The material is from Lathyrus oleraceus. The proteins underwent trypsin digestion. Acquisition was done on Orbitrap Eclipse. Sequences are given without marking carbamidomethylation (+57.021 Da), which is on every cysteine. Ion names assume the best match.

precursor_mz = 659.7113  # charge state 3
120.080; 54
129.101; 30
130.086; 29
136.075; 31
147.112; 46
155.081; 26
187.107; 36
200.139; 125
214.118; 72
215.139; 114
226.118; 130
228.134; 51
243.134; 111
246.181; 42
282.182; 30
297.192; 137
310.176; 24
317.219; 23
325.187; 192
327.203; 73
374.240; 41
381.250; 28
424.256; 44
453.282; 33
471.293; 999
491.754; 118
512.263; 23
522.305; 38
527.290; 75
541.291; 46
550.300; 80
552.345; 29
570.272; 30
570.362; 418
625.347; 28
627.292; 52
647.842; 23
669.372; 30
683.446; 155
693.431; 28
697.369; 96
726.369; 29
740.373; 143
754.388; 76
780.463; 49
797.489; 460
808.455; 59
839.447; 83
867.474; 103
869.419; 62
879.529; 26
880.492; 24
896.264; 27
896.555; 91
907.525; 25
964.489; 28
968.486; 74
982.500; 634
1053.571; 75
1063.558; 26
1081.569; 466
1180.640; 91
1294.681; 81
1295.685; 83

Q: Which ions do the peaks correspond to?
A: 147.112 [y(1)]; 246.181 [y(2)]; 317.219 [y(3)]; 374.240 [y(4)]; 471.293 [y(5)]; 570.362 [y(6)]; 683.446 [y(7)]; 797.489 [y(8)]; 896.555 [y(9)]; 243.134 [b(2)]; 550.300 [b(5)]; 697.369 [b(6)]; 754.388 [b(7)]; 867.474 [b(8)]; 982.500 [b(9)]; 491.754 [b(9)++]; 1081.569 [b(10)]; 541.291 [b(10)++]; 1180.640 [b(11)]; 1294.681 [b(12)]; 647.842 [b(12)++]; 129.101 [y(1)-H2O]; 130.086 [y(1)-NH3]; 780.463 [y(8)-NH3]; 879.529 [y(9)-NH3]; 964.489 [b(9)-H2O]; 1063.558 [b(10)-H2O]; 215.139 [a(2)]; 522.305 [a(5)]; 669.372 [a(6)]; 1053.571 [a(10)]; 155.081 [PG internal]; 200.139 [NI-CO internal]; 214.118 [VN internal]; 226.118 [PGA internal]; 228.134 [NI internal]; 325.187 [VPGA internal]; 327.203 [VNI internal]; 424.256 [NIVP internal]; 120.080 [F immonium]; 1295.685 [b(12) iso1]

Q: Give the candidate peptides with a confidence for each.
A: LELGHFGIDVVNIVPGAVK (near certain, 99%)